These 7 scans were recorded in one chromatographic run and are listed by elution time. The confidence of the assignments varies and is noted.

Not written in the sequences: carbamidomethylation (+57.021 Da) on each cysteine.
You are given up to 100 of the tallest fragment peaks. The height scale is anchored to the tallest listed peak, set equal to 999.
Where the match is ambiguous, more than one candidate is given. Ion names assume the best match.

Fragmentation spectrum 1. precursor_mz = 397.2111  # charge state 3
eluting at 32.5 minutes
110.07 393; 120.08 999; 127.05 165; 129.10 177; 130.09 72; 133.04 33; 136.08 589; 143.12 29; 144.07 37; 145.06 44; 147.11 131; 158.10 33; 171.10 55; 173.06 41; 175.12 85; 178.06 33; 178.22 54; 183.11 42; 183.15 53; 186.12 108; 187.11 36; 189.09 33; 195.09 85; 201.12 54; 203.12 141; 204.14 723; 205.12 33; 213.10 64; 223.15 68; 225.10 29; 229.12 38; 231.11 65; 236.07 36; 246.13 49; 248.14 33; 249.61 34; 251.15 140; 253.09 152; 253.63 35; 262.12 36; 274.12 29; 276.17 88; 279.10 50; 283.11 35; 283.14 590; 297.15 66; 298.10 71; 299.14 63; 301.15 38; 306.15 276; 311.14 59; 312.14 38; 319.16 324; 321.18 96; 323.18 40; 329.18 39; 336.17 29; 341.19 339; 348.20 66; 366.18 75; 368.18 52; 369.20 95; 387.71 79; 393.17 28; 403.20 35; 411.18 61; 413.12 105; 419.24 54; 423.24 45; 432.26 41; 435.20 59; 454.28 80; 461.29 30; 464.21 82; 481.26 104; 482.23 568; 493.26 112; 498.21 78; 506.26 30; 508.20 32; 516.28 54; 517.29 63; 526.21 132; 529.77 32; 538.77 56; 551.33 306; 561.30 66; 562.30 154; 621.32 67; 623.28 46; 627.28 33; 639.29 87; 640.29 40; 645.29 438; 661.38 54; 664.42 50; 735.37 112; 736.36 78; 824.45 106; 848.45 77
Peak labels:
147.11	y1
204.14	y2
341.19	y3
171.10	y3++
454.28	y4
551.33	y5
276.17	y5++
664.42	y6
824.45	y7
481.26	y8++
321.18	y8+++
538.77	y9++
229.12	b2
366.18	b3
526.21	b4
639.29	b5
736.36	b6
129.10	y1-H2O
130.09	y1-NH3
186.12	y2-H2O
187.11	y2-NH3
323.18	y3-H2O
529.77	y9-H2O++
508.20	b4-H2O
311.14	b5-H2O++
201.12	a2
498.21	a4
348.20	PLH internal
411.18	HCL internal
413.12	DHC internal
461.29	LPLH internal
110.07	H immonium
133.04	C(cam) immonium
Best match: LDHCLPLHGK
Probability: 0.99
Likely also present: GDDTPLHLAASHGHR, charge 4, m/z 396.70; its peaks: b2 173.06, y1 175.12, y3 369.20, y4 506.26, y7 735.37, y8 848.45

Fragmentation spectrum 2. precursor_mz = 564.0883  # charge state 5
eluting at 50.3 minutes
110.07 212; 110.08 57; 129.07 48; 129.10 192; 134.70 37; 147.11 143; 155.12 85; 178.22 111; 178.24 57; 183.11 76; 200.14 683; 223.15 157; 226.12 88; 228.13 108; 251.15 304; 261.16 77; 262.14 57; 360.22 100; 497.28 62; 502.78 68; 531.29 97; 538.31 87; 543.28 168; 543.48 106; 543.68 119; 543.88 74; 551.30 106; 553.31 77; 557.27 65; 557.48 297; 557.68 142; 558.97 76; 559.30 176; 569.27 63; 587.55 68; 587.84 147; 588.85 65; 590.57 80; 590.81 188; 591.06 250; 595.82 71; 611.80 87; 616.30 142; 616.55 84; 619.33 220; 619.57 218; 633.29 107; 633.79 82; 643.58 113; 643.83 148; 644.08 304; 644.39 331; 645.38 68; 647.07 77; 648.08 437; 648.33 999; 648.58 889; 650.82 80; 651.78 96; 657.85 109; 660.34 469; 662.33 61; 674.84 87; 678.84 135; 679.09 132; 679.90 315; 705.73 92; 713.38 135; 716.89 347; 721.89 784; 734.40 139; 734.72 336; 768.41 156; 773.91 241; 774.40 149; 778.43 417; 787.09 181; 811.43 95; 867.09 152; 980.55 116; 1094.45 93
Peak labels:
147.11	y1
360.22	y5++
538.31	y9++
587.84	y10++
644.39	y11++
679.90	y12++
734.40	y19+++
787.09	y21+++
228.13	b2
129.10	y1-H2O
200.14	a2
110.07	H immonium
734.72	y19+++ isotope
Best match: NIDDGTSDRPYSHALVAGIDRYPRK
Probability: 0.90

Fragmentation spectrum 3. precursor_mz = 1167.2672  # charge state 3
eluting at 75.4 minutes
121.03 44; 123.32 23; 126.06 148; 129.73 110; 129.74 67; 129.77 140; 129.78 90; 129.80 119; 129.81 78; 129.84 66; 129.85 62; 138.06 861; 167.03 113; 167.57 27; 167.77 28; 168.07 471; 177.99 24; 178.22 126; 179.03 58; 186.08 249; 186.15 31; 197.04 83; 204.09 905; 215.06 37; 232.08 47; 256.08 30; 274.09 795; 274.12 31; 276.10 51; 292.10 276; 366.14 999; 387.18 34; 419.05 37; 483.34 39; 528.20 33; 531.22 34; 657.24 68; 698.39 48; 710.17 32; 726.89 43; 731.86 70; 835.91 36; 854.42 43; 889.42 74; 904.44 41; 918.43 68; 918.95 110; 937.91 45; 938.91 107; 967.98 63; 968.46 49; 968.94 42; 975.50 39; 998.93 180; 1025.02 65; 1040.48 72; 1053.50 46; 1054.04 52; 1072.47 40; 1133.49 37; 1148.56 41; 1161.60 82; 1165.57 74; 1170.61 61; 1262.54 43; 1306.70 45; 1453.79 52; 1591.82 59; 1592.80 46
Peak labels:
889.42	y9
1170.61	y12
698.39	y14++
726.89	y15++
1165.57	b11
731.86	b14++
918.43	b17++
967.98	b18++
1148.56	b11-NH3
1161.60	parent-NH3+++
Best match: ARVHVSEEGAEPEAMLEVLGPKPALPAGTEDTAK
Probability: 0.60
Other possibilities: another sequence or form [0.40]

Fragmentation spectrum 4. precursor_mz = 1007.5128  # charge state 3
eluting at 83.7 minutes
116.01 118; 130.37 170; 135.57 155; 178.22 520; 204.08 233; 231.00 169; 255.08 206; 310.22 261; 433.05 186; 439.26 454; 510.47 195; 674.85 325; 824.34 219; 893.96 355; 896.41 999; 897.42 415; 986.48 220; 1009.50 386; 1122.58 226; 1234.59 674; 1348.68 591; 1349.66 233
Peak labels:
896.41	y8
1009.50	y9
1122.58	y10
1348.68	y12
674.85	y12++
893.96	y16++
1234.59	b11
310.22	IVP internal
439.26	PIVE internal
Best match: YASICQQNGIVPIVEPEILPDGDHDLK
Probability: 0.60
Other possibilities: another sequence or form [0.40]

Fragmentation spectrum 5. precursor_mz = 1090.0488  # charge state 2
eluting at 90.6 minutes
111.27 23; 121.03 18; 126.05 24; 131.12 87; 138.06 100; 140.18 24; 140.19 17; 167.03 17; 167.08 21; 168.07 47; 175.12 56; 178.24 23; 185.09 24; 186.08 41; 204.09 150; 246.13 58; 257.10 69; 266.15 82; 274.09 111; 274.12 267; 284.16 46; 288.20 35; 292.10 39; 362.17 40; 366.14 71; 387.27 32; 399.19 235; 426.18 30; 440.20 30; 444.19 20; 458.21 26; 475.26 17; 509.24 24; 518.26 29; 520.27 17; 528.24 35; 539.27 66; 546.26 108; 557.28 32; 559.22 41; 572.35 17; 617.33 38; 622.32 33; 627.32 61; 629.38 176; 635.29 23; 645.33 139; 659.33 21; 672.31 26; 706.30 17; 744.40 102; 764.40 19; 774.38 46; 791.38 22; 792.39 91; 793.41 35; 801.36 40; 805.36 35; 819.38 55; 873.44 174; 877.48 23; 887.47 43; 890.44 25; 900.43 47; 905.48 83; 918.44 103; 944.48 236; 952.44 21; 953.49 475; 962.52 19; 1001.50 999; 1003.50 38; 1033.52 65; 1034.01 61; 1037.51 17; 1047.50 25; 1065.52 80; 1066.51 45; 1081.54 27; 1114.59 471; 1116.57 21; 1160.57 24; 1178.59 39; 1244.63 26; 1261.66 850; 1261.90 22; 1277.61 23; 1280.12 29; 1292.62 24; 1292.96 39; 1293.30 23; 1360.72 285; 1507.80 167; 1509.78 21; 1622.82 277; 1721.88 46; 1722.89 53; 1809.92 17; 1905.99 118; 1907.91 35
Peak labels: no ion series assigned
Best match: no reliable match

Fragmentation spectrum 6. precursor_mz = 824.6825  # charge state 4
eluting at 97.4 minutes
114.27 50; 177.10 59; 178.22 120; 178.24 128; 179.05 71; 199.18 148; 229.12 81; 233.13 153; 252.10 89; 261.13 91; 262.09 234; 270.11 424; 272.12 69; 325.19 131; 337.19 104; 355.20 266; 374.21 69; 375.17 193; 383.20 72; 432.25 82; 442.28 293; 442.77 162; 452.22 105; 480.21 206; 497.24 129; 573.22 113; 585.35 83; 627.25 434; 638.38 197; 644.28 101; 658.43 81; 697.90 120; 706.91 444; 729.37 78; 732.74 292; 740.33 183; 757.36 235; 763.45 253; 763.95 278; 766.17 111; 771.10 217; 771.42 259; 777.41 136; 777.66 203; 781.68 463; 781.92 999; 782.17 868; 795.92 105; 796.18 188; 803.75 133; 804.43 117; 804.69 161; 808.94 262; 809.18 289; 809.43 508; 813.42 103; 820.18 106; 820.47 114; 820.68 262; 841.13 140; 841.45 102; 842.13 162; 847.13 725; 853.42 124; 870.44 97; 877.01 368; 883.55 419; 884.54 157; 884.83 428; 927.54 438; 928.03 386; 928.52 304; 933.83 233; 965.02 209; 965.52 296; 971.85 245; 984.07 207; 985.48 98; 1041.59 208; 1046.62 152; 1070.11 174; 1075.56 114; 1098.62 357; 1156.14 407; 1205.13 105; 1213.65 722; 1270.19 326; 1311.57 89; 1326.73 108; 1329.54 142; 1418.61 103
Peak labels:
432.25	y4
658.43	y6
883.55	y8
442.28	y8++
1046.62	y9
638.38	y11++
706.91	y12++
763.45	y13++
877.01	y15++
927.54	y16++
984.07	y17++
1041.59	y18++
1070.11	y19++
1098.62	y20++
732.74	y20+++
1156.14	y21++
771.10	y21+++
1213.65	y22++
809.43	y22+++
1270.19	y23++
847.13	y23+++
1326.73	y24++
884.83	y24+++
933.83	y25+++
971.85	y26+++
270.11	b3
383.20	b4
497.24	b5
644.28	b6
757.36	b7
870.44	b8
985.48	b9
1329.54	b13
697.90	y12-H2O++
1205.13	y22-NH3++
252.10	b3-H2O
480.21	b5-NH3
627.25	b6-NH3
740.33	b7-NH3
853.42	b8-NH3
1311.57	b13-H2O
355.20	a4
729.37	a7
820.18	parent-H2O++++
229.12	LD internal
233.13	M[+15.9949]I-CO internal
261.13	M[+15.9949]I internal
262.09	NM[+15.9949] internal
325.19	PLN internal
374.21	M[+15.9949]IL internal
375.17	LNM[+15.9949] internal
763.95	y13++ isotope
Best match: DGPLNM[+15.9949]ILDDGGDLTNLIHTKYPQLLSGIR
Probability: 0.99

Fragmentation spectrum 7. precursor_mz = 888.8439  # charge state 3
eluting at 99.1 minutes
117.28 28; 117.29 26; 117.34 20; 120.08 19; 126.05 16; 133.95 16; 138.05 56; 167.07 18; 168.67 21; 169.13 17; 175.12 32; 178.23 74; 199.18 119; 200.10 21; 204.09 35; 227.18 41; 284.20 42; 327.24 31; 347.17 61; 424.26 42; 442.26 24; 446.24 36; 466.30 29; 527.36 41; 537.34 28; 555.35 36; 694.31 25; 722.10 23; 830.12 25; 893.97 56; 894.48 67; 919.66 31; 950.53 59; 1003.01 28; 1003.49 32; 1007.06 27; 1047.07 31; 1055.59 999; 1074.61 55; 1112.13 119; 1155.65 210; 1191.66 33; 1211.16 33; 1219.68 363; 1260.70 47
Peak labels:
175.12	y1
893.97	y15++
950.53	y16++
1007.06	y17++
1055.59	y18++
1112.13	y19++
1155.65	y20++
1219.68	y22++
227.18	b2
284.20	b3
442.26	b5
555.35	b6
1047.07	y18-NH3++
1211.16	y22-NH3++
424.26	b5-H2O
537.34	b6-H2O
199.18	a2
527.36	a6
894.48	y15++ isotope
Best match: LLGASLPLLSEEQLQLVMRGDLIR
Probability: 0.90

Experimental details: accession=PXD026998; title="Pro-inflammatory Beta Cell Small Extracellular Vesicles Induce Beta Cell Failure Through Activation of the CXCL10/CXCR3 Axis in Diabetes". Organism(s): Mus musculus. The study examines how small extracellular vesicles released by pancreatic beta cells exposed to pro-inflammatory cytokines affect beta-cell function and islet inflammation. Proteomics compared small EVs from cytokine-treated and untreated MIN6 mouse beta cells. The sample: strain: MIN6; material: small extracellular vesicles from beta cells; treatment: pro-inflammatory cytokines. Enzymatic digestion was performed using trypsin. Acquisition details: instrument Orbitrap Fusion Lumos, fragmentation HCD.